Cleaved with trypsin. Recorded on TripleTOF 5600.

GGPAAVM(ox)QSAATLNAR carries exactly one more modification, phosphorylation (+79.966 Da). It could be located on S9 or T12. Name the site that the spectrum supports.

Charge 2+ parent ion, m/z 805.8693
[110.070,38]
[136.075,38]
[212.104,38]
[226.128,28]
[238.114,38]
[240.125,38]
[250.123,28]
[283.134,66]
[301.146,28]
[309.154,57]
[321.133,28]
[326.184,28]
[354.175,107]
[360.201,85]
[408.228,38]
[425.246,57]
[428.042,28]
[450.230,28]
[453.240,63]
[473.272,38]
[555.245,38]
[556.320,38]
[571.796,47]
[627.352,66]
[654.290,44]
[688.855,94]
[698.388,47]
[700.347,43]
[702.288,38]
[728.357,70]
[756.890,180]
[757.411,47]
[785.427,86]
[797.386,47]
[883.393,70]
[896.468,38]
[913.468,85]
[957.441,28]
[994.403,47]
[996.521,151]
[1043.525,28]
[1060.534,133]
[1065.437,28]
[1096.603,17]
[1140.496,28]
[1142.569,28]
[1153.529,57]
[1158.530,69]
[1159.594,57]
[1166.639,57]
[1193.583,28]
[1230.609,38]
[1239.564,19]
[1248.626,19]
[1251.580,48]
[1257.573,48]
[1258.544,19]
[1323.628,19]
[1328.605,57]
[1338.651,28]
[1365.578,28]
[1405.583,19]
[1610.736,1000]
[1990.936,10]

The site of modification is T12; the peptide is GGPAAVM(ox)QSAAT(ph)LNAR. Ion evidence (y5+ at 654.290 and b11+ at 957.441) fits T12, not S9.

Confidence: 99%
Ion assignments: {"360.201": "y3+", "473.272": "y4+", "654.290": "y5+", "883.393": "y8+", "1257.573": "y11+", "1328.605": "y12+", "212.104": "b3+", "283.134": "b4+", "354.175": "b5+", "453.240": "b6+", "957.441": "b11+", "1365.578": "b14+", "556.320": "y5-H3PO4+", "627.352": "y6-H3PO4+", "698.388": "y7-H3PO4+", "785.427": "y8-H3PO4+", "913.468": "y9-H3PO4+", "1060.534": "y10-H3PO4+", "1140.496": "y10-H2O+", "1159.594": "y11-H3PO4+", "1239.564": "y11-H2O+", "1230.609": "y12-H3PO4+", "728.357": "y15-H3PO4++", "1338.651": "b15-H3PO4+", "425.246": "a6+", "756.890": "p-H3PO4++", "1610.736": "p+"}